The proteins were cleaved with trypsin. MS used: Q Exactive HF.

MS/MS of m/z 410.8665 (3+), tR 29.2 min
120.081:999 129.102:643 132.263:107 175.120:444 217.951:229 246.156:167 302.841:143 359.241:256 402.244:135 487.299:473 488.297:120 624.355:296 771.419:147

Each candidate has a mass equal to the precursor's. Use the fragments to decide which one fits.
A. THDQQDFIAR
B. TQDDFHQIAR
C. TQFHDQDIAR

Answer: B

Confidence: very high
Fragment matches: y1 = 175.120, y2 = 246.156, y3 = 359.241, y4 = 487.299, y5 = 624.355, y6 = 771.419, immonium F = 120.081